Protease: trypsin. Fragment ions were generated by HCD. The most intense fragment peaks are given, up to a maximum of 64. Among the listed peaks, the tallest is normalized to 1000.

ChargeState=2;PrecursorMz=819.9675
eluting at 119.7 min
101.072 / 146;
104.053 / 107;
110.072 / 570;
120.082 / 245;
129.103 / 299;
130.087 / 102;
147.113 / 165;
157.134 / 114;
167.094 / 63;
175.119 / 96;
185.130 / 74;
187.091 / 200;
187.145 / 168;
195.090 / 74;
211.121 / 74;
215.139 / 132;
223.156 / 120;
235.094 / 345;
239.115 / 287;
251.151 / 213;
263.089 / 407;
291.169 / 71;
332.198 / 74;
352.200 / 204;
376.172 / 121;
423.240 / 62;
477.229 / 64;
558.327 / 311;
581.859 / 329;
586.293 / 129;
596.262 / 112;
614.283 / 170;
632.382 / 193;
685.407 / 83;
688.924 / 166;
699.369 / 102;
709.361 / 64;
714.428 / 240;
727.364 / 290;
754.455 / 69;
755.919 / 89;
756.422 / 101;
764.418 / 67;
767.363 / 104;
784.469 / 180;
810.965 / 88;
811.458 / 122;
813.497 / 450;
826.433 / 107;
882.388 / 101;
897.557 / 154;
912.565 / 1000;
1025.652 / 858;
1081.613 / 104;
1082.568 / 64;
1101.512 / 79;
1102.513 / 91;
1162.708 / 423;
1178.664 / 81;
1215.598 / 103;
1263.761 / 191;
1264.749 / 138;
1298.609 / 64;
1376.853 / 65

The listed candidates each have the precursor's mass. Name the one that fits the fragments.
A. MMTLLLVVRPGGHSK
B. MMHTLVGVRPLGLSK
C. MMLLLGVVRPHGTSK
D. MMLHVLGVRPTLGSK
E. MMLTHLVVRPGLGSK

Result: E, MMLTHLVVRPGLGSK. Compare the matched b and y ions: 8 for A, 7 for B, 8 for C, 9 for D and 21 for E.

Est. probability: 0.99
Fragment assignments:
* 912.565 = y9
* 1025.652 = y10
* 110.072 = imm(H)
* 813.497 = y8
* 1162.708 = y11
* 263.089 = b2
* 235.094 = a2
* 581.859 = y11 2+
* 558.327 = y6
* 129.103 = y1-H2O
* 727.364 = b6
* 239.115 = internal-TH
* 714.428 = y7
* 251.151 = internal-HL
* 352.200 = internal-LTH
* 632.382 = y12 2+
* 1263.761 = y12
* 614.283 = b5
* 187.145 = internal-LT-CO
* 688.924 = y13 2+
* 147.113 = y1
* 215.139 = internal-LT
* 811.458 = parent-NH3 2+
* 376.172 = b3
* 223.156 = internal-HL-CO
* 104.053 = imm(M)
* 826.433 = b7
* 1081.613 = b9
* 699.369 = a6
* 130.087 = y1-NH3
* 810.965 = parent-H2O 2+
* 1178.664 = b10
* 211.121 = internal-TH-CO
* 291.169 = y3
* 754.455 = y14 2+
* 1376.853 = y13
* 709.361 = b6-H2O